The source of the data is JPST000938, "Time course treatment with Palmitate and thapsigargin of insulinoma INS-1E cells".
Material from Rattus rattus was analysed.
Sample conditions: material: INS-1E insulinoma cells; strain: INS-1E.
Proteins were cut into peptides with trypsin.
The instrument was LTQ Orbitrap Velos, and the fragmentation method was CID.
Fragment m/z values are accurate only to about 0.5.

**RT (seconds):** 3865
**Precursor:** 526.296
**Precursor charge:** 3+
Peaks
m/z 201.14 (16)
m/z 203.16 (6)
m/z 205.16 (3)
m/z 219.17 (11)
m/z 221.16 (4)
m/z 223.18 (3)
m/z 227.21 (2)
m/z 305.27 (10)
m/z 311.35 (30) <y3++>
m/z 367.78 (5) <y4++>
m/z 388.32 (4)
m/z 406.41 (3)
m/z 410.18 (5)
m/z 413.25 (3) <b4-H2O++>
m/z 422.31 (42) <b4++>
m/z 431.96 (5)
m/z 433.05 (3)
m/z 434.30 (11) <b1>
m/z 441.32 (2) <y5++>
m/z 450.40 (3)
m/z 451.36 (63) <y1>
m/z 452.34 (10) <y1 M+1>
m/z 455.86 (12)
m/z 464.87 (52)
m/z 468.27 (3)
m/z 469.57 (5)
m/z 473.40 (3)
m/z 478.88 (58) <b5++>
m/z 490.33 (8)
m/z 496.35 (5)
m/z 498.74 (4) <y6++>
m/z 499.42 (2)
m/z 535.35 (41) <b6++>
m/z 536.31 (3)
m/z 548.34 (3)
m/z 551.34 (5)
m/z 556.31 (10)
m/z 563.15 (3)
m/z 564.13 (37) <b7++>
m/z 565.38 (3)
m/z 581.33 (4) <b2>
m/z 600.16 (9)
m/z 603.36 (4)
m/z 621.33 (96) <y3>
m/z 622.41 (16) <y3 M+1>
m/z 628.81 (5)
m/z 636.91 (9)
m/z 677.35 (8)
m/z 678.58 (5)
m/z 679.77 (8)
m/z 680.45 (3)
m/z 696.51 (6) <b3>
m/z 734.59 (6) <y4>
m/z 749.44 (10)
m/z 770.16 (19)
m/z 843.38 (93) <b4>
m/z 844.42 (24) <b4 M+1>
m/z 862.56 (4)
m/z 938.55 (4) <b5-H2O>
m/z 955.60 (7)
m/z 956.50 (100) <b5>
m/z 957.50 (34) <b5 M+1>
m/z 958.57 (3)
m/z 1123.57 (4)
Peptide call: [iTRAQ8plex]-EFDM[Oxidation]ILGK[iTRAQ8plex] 0.90
Modified residues: an iTRAQ 8-plex tag on the N-terminus, oxidation on M4 and an iTRAQ 8-plex tag on K8
Chemical formula: C57[13C]14H117N15[15N]2O20S
Monoisotopic mass: 1575.8792 Da
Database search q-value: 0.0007
Protein match: Nuclear pore complex protein Nup93 (Nup93, Q66HC5)
Precursor neutral mass: 1575.866 Da